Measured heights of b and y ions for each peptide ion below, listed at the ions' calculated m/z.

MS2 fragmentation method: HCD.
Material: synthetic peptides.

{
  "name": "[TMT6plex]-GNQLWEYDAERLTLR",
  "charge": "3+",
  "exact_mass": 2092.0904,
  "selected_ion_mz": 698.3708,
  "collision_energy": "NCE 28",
  "data": {"175.119": [340, "y1"], "287.192": [20, "b1"], "288.203": [30, "y2"], "329.722": [310, "y5 2+"], "389.251": [30, "y3"], "394.243": [10, "y6 2+"], "401.235": [20, "b2"], "429.761": [1000, "y7 2+"], "487.275": [30, "y8 2+"], "529.293": [100, "b3"], "568.807": [330, "y9 2+"], "633.328": [20, "y10 2+"], "642.377": [230, "b4"], "726.367": [30, "y11 2+"], "782.910": [30, "y12 2+"], "796.389": [30, "b11 2+"], "828.457": [50, "b5"], "852.931": [20, "b12 2+"], "903.455": [60, "b13 2+"], "903.960": [50, "y14 2+"], "957.499": [120, "b6"], "959.997": [140, "b14 2+"], "1120.562": [30, "b7"], "1235.589": [70, "b8"]}
}

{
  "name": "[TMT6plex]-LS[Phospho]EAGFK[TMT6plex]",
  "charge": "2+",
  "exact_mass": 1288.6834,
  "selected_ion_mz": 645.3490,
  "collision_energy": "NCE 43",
  "data": {"343.254": [750, "b1"], "376.276": [1000, "y1"], "523.344": [300, "y2"], "580.366": [570, "y3"], "639.295": [30, "b3"], "651.403": [500, "y4"], "780.445": [150, "y5"]}
}

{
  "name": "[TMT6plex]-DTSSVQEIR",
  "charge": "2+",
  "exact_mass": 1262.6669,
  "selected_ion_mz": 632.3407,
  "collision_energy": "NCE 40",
  "data": {"175.119": [930, "y1"], "288.203": [1000, "y2"], "345.197": [390, "b1"], "417.246": [50, "y3"], "446.245": [90, "b2"], "533.277": [140, "b3"], "545.304": [40, "y4"], "620.309": [530, "b4"], "719.377": [260, "b5"], "818.437": [70, "y7"], "847.436": [180, "b6"], "919.484": [170, "y8"], "976.478": [100, "b7"]}
}

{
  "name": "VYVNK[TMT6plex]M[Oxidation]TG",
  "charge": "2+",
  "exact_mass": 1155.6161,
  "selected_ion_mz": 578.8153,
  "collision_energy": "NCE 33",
  "data": {"177.087": [40, "y2"], "263.139": [1000, "b2"], "324.122": [130, "y3"], "362.207": [70, "b3"], "447.749": [100, "y6 2+"], "529.281": [90, "y7 2+"], "681.380": [170, "y4"], "795.423": [580, "y5"], "833.508": [170, "b5"], "894.492": [440, "y6"]}
}

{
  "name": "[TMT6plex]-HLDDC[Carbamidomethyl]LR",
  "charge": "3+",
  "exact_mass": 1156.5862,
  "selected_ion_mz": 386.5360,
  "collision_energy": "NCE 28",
  "data": {"175.119": [270, "y1"], "184.118": [180, "b1 2+"], "240.660": [40, "b2 2+"], "288.203": [90, "y2"], "298.174": [290, "b3 2+"], "355.687": [90, "b4 2+"], "367.229": [1000, "b1"], "448.234": [260, "y3"], "480.313": [90, "b2"], "563.261": [310, "y4"], "678.288": [440, "y5"], "791.372": [50, "y6"]}
}

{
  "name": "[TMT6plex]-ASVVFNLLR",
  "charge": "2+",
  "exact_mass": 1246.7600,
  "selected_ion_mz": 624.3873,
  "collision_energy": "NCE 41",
  "data": {"175.119": [710, "y1"], "288.203": [70, "y2"], "301.207": [200, "b1"], "388.239": [270, "b2"], "401.287": [50, "y3"], "487.308": [600, "b3"], "515.330": [60, "y4"], "586.376": [1000, "b4"], "662.398": [110, "y5"], "733.445": [540, "b5"], "761.467": [130, "y6"], "847.488": [720, "b6"], "860.535": [90, "y7"], "947.567": [270, "y8"], "960.572": [140, "b7"]}
}

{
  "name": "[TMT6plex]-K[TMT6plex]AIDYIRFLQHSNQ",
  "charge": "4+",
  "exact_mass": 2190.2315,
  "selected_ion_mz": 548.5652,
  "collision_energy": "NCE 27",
  "data": {"147.076": [511, "y1"], "243.109": [22, "y4 2+"], "261.119": [217, "y2"], "294.218": [33, "b1 2+"], "329.736": [22, "b2 2+"], "348.151": [130, "y3"], "386.278": [33, "b3 2+"], "440.280": [87, "b7 3+"], "443.792": [457, "b4 2+"], "485.210": [98, "y4"], "525.323": [76, "b5 2+"], "526.997": [54, "b9 3+"], "569.683": [543, "b10 3+"], "615.370": [1000, "b11 3+"], "644.380": [674, "b12 3+"], "653.339": [174, "y10 2+"], "682.395": [978, "b13 3+"], "854.022": [174, "b10 2+"], "873.421": [22, "y7"]}
}

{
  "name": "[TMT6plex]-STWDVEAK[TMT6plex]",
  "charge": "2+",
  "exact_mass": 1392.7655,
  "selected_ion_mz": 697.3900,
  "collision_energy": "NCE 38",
  "data": {"317.202": [480, "b1"], "376.276": [530, "y1"], "418.250": [390, "b2"], "447.313": [670, "y2"], "576.355": [430, "y3"], "604.329": [120, "b3"], "675.424": [560, "y4"], "719.356": [1000, "b4"], "790.451": [240, "y5"], "818.425": [190, "b5"], "947.467": [250, "b6"], "976.530": [110, "y6"], "1018.504": [100, "b7"], "1077.578": [90, "y7"]}
}

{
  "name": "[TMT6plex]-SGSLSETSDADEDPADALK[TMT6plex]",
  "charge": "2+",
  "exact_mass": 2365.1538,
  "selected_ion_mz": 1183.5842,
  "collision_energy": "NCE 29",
  "data": {"317.202": [40, "b1"], "374.224": [20, "b2"], "376.276": [330, "y1"], "461.256": [60, "b3"], "489.360": [100, "y2"], "560.397": [490, "y3"], "574.340": [110, "b4"], "661.372": [60, "b5"], "675.424": [60, "y4"], "790.414": [140, "b6"], "843.514": [1000, "y6"], "891.462": [80, "b7"], "958.541": [90, "y7"], "978.494": [60, "b8"], "1087.583": [160, "y8"], "1093.521": [300, "b9"], "1164.558": [60, "b10"], "1202.610": [50, "y9"], "1273.647": [190, "y10"], "1279.585": [210, "b11"], "1388.674": [70, "y11"], "1408.628": [80, "b12"], "1475.706": [50, "y12"], "1523.655": [740, "b13"], "1576.754": [80, "y13"], "1691.745": [20, "b15"], "1792.829": [50, "y15"], "1806.771": [160, "b16"], "1877.809": [30, "b17"], "1990.893": [30, "b18"]}
}

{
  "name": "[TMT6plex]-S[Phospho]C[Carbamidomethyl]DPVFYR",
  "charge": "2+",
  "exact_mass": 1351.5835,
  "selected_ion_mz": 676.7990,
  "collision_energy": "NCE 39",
  "data": {"175.119": [300, "y1"], "338.182": [70, "y2"], "397.169": [20, "b1"], "485.251": [50, "y3"], "584.319": [10, "y4"], "672.226": [150, "b3"], "681.372": [1000, "y5"], "868.347": [20, "b5"], "956.429": [20, "y7"]}
}

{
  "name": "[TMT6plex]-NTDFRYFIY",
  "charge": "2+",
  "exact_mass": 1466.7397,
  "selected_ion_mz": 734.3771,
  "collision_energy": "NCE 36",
  "data": {"182.081": [40, "y1"], "295.165": [60, "y2"], "344.213": [90, "b1"], "432.232": [160, "b5 2+"], "445.261": [50, "b2"], "513.764": [50, "b6 2+"], "560.288": [920, "b3"], "587.298": [190, "b7 2+"], "643.840": [90, "b8 2+"], "707.356": [70, "b4"], "761.398": [30, "y5"], "908.466": [1000, "y6"], "1023.493": [50, "y7"], "1026.521": [20, "b6"], "1124.541": [60, "y8"], "1173.589": [30, "b7"]}
}

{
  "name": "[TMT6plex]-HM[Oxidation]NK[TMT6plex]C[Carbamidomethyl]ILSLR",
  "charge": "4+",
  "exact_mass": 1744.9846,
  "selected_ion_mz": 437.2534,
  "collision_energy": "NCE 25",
  "data": {"175.119": [177, "y1"], "184.118": [74, "b1 2+"], "244.663": [44, "y4 2+"], "257.636": [118, "b2 2+"], "288.203": [44, "y2"], "314.657": [235, "b3 2+"], "329.193": [618, "b4 3+"], "367.229": [294, "b1"], "375.235": [515, "y3"], "381.221": [29, "y6 2+"], "382.537": [559, "b5 3+"], "420.232": [279, "b6 3+"], "457.926": [44, "b7 3+"], "460.595": [59, "y9 3+"], "488.319": [1000, "y4"], "493.286": [191, "b4 2+"], "559.849": [235, "y7 2+"], "573.302": [147, "b5 2+"], "601.403": [323, "y5"], "616.871": [206, "y8 2+"], "629.844": [103, "b6 2+"], "690.389": [29, "y9 2+"], "761.434": [412, "y6"]}
}

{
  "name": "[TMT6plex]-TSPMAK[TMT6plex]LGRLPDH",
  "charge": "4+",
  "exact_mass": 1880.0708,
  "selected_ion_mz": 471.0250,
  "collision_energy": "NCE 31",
  "data": {"156.077": [326, "y1"], "271.104": [20, "y2"], "331.218": [20, "b1"], "368.156": [31, "y3"], "418.250": [184, "b2"], "467.620": [102, "b9 3+"], "481.241": [10, "y4"], "488.617": [41, "y11 3+"], "505.314": [31, "b10 3+"], "517.627": [20, "y12 3+"], "537.823": [122, "b6 2+"], "576.008": [1000, "b12 3+"], "582.856": [51, "y8 2+"], "594.365": [10, "b7 2+"], "618.375": [102, "y9 2+"], "646.343": [41, "b4"], "683.895": [20, "y10 2+"], "694.363": [31, "y6"], "732.421": [20, "y11 2+"], "807.447": [20, "y7"]}
}